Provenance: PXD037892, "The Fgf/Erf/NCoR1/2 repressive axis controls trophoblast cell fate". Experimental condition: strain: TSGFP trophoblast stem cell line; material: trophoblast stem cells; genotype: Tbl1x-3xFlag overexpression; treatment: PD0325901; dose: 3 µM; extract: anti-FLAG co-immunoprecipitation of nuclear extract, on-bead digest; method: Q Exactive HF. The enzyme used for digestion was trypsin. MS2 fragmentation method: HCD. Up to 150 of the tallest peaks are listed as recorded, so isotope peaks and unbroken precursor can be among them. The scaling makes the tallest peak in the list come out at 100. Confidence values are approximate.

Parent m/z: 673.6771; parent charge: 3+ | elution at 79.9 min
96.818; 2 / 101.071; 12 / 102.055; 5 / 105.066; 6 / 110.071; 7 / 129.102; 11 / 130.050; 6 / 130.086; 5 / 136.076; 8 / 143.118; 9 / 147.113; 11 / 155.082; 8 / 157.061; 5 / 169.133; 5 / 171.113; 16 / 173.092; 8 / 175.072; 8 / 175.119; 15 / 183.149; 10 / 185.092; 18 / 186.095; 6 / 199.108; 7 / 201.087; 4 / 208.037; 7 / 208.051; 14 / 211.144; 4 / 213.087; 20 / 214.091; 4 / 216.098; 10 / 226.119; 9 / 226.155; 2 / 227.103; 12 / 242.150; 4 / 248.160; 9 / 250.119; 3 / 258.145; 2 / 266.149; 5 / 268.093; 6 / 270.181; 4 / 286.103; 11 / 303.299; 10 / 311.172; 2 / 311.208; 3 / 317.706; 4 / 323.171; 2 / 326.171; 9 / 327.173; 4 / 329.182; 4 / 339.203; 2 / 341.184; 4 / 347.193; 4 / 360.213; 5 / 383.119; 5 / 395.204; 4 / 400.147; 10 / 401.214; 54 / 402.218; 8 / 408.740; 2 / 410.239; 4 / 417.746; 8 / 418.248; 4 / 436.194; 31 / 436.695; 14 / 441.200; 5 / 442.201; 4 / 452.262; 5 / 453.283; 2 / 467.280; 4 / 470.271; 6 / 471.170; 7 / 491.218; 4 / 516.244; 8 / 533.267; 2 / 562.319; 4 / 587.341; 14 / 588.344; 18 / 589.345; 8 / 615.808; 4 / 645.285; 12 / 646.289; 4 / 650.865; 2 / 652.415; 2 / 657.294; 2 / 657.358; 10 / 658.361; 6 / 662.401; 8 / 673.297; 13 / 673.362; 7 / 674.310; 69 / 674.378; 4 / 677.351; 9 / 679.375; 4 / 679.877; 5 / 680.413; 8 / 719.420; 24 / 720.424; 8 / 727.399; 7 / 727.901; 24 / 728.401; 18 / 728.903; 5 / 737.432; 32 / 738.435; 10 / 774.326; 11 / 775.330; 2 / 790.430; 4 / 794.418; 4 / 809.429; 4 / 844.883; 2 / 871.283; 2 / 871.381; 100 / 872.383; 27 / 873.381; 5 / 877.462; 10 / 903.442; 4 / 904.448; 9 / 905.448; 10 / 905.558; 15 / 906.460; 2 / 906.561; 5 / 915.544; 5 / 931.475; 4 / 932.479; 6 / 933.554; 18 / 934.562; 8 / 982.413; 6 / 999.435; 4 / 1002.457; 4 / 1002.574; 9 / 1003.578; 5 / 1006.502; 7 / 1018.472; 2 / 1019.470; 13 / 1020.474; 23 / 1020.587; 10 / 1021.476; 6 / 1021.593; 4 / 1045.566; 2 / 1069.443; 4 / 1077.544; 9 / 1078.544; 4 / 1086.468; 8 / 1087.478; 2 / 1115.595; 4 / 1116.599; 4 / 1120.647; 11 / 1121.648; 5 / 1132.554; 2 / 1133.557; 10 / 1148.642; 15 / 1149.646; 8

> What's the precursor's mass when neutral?
Evaluating 3 × (m/z − 1.00728) gives 2018.009 Da.

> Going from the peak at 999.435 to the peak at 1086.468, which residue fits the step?
The gap is 87.033, which matches serine (S), residue mass 87.032.

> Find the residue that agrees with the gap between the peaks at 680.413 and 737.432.
With a residue mass of 57.021, glycine (G) matches the gap of 57.019.

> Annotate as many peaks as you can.
175.12 = y1 | 401.21 = y3 | 516.24 = y4 | 645.29 = y5 | 774.33 = y6 | 871.38 = y7 | 436.19 = y7++ | 999.44 = y8 | 1086.47 = y9 | 201.09 = b2 | 470.27 = b4 | 680.41 = b6 | 737.43 = b7 | 417.75 = b8++ | 933.55 = b9 | 467.28 = b9++ | 1020.59 = b10 | 1148.64 = b11 | 982.41 = y8-NH3 | 491.22 = y8-H2O++ | 1069.44 = y9-NH3 | 452.26 = b4-H2O | 662.40 = b6-H2O | 719.42 = b7-H2O | 360.21 = b7-H2O++ | 408.74 = b8-H2O++ | 915.54 = b9-H2O | 1002.57 = b10-H2O | 102.06 = a1 | 173.09 = a2 | 652.42 = a6 | 905.56 = a9 | 1120.65 = a11 | 143.12 = internal-IG-CO | 155.08 = internal-GP | 171.11 = internal-IG | 183.15 = internal-PI-CO | 199.11 = internal-PE-CO | 211.14 = internal-PI | 216.10 = internal-SQ | 226.12 = internal-QP | 227.10 = internal-PE | 341.18 = internal-GPVS | 471.17 = internal-PEED | 101.07 = imm(Q) | 402.22 = y3 isotope | 418.25 = b8++ isotope | 436.70 = y7++ isotope | 646.29 = y5 isotope | 720.42 = b7-H2O isotope | 738.44 = b7 isotope | 775.33 = y6 isotope | 872.38 = y7 isotope | 873.38 = y7 2nd isotope | 906.56 = a9 isotope | 934.56 = b9 isotope | 1003.58 = b10-H2O isotope | 1021.59 = b10 isotope | 1087.48 = y9 isotope | 1121.65 = a11 isotope | 1149.65 = b11 isotope

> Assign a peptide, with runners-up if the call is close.
EALRPIGPVSQPEEDPER
Confidence: almost certain, 99%
Another precursor seems to contribute: DPLDSNDPEITK (2+), giving 147.11 = y1 | 213.09 = b2 | 248.16 = y2 | 326.17 = b3 | 441.20 = b4 | 587.34 = y5 | 903.44 = y8 | 1018.47 = y9